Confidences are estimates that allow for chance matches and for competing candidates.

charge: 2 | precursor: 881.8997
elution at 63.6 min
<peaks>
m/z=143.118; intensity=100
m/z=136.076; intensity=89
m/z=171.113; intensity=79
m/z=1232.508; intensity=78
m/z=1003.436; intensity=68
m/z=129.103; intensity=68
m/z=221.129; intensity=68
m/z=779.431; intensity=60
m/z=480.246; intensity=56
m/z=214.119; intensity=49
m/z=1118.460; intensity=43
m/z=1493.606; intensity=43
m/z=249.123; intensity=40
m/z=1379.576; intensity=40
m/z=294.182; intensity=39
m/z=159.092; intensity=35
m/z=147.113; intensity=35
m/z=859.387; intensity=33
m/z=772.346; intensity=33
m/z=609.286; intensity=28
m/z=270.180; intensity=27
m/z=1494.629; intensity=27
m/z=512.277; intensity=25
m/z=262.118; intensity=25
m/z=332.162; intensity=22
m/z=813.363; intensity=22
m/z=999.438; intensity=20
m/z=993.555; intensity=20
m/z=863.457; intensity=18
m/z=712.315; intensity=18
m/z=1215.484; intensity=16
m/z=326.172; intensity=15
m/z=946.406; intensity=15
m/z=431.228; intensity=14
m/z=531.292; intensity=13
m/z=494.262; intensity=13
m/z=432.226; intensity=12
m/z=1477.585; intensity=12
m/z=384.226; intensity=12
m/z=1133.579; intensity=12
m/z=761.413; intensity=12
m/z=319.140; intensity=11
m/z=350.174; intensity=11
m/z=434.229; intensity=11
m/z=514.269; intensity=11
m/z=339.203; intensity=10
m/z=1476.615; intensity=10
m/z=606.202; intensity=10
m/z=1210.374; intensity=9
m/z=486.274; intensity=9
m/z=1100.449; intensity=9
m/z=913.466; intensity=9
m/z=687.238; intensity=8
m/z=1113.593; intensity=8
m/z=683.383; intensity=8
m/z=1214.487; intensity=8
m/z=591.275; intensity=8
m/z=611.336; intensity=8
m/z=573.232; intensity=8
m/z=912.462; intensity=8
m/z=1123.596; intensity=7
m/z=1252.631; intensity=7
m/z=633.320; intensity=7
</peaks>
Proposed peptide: GIVNFNDGSSYEGEFK (prob. 0.99)
Modifications: none
Formula: C78H111N19O28
Monoisotopic mass: 1761.7846 Da
Mass error: +0.1 ppm
Cleavages seen: 13 of 15
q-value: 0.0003
Protein: MORN repeat protein, putative (PF3D7_1461400, Q8IKL8)
Observed mass: 1761.785 Da
Order not shown by the fragments: G1-I2, G13-E14
Peak identities:
<peaks>
m/z=143.118; intensity=100; ion=a2
m/z=136.076; intensity=89; ion=imm Y
m/z=171.113; intensity=79; ion=b2
m/z=1232.508; intensity=78; ion=y11
m/z=1003.436; intensity=68; ion=y9
m/z=129.103; intensity=68; ion=y1-H2O
m/z=221.129; intensity=68; ion=unknown
m/z=779.431; intensity=60; ion=unknown
m/z=480.246; intensity=56; ion=y4
m/z=214.119; intensity=49; ion=internal VN
m/z=1118.460; intensity=43; ion=y10
m/z=1493.606; intensity=43; ion=y13
m/z=249.123; intensity=40; ion=unknown
m/z=1379.576; intensity=40; ion=y12
m/z=294.182; intensity=39; ion=y2
m/z=159.092; intensity=35; ion=unknown
m/z=147.113; intensity=35; ion=y1
m/z=859.387; intensity=33; ion=y7
m/z=772.346; intensity=33; ion=y6
m/z=609.286; intensity=28; ion=y5
m/z=270.180; intensity=27; ion=b3
m/z=1494.629; intensity=27; ion=unknown
m/z=512.277; intensity=25; ion=unknown
m/z=262.118; intensity=25; ion=internal NF
m/z=332.162; intensity=22; ion=unknown
m/z=813.363; intensity=22; ion=unknown
m/z=999.438; intensity=20; ion=unknown
m/z=993.555; intensity=20; ion=unknown
m/z=863.457; intensity=18; ion=unknown
m/z=712.315; intensity=18; ion=unknown
m/z=1215.484; intensity=16; ion=y11-NH3
m/z=326.172; intensity=15; ion=unknown
m/z=946.406; intensity=15; ion=y8
m/z=431.228; intensity=14; ion=unknown
m/z=531.292; intensity=13; ion=b5
m/z=494.262; intensity=13; ion=unknown
m/z=432.226; intensity=12; ion=unknown
m/z=1477.585; intensity=12; ion=unknown
m/z=384.226; intensity=12; ion=b4
m/z=1133.579; intensity=12; ion=unknown
m/z=761.413; intensity=12; ion=unknown
m/z=319.140; intensity=11; ion=unknown
m/z=350.174; intensity=11; ion=unknown
m/z=434.229; intensity=11; ion=unknown
m/z=514.269; intensity=11; ion=b5-NH3
m/z=339.203; intensity=10; ion=unknown
m/z=1476.615; intensity=10; ion=unknown
m/z=606.202; intensity=10; ion=unknown
m/z=1210.374; intensity=9; ion=unknown
m/z=486.274; intensity=9; ion=unknown
m/z=1100.449; intensity=9; ion=y10-H2O
m/z=913.466; intensity=9; ion=unknown
m/z=687.238; intensity=8; ion=unknown
m/z=1113.593; intensity=8; ion=unknown
m/z=683.383; intensity=8; ion=unknown
m/z=1214.487; intensity=8; ion=y11-H2O
m/z=591.275; intensity=8; ion=y5-H2O
m/z=611.336; intensity=8; ion=unknown
m/z=573.232; intensity=8; ion=unknown
m/z=912.462; intensity=8; ion=unknown
m/z=1123.596; intensity=7; ion=unknown
m/z=1252.631; intensity=7; ion=unknown
m/z=633.320; intensity=7; ion=unknown
</peaks>

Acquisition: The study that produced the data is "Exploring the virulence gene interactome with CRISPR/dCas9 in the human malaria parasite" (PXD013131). Taxon: Plasmodium falciparum 3D7. The study identifies proteins associated with var virulence gene regulatory elements in Plasmodium falciparum by targeting a tagged, catalytically inactive Cas9 to var promoters or introns, cross-linking, and immunoprecipitating chromatin for label-free proteomics. A non-targeted dCas9 strain served as background control, with replicate immunoprecipitations per strain. The sample: strain: 3D7. The peptides come from proteins digested with trypsin. Setup: Q Exactive HF-X, HCD.